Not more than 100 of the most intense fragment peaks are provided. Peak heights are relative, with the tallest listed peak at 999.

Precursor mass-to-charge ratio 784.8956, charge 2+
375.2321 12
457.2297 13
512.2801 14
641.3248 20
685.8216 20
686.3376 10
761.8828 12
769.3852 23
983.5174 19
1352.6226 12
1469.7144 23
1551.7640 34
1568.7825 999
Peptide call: VVEEEK[hydroxyisobutyryl]QEHVEK
Estimated confidence: 40%
Neutral mass: 1567.777 Da
Peak identities: [(457.2297, "b4"), (512.2801, "y4"), (641.3248, "y5"), (685.8216, "y10^2"), (769.3852, "y6"), (983.5174, "y7"), (1352.6226, "y10-18"), (1469.7144, "y11"), (1568.7825, "precursor")]

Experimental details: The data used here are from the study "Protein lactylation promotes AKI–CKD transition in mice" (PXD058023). Species: Mus musculus. Conditions of this sample: material: kidney. Protein digestion was performed with trypsin. Data were collected on timsTOF Pro. Fragment m/z values are singly charged equivalents where a charge could be assigned, and as recorded otherwise.